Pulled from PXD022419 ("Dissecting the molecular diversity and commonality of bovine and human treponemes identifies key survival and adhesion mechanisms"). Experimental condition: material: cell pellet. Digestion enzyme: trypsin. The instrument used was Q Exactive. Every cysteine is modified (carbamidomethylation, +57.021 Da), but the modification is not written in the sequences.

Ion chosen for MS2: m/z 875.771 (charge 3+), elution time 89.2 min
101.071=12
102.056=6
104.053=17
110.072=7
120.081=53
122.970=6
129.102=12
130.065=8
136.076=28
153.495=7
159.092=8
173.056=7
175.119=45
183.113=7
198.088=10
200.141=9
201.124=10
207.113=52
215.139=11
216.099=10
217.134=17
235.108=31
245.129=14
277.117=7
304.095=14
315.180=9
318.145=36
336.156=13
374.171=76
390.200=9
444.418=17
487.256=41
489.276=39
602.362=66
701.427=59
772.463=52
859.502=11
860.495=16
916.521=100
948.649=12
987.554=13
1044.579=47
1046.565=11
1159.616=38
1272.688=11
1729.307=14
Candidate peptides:
- SFTEPFEIVMGDIDGAGSAVITNVR (prob. 99%)
Calculated mass: 2624.2792 Da; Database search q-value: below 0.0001; Observed mass: 2624.291 Da; Residues whose order the peaks leave open: S1-F2, E4-D12, T22-V24
Identified fragments: 102.056 = imm(E) | 104.053 = imm(M) | 120.081 = imm(F) | 173.056 = int(GD) | 175.119 = y1 | 198.088 = int(TN-H2O) | 207.113 = a2 | 215.139 = int(IT) | 216.099 = int(TN) | 217.134 = int(PF-CO) | 235.108 = b2 | 245.129 = int(PF) | 277.117 = int(FE) | 304.095 = int(MGD) | 318.145 = b3-H2O | 336.156 = b3 | 374.171 = int(EPF) | 390.200 = int(FEI) | 487.256 = int(PFEI) | 489.276 = y4 | 602.362 = y5 | 701.427 = y6 | 772.463 = y7 | 859.502 = y8 | 916.521 = y9 | 987.554 = y10 | 1044.579 = y11 | 1159.616 = y12 | 1272.688 = y13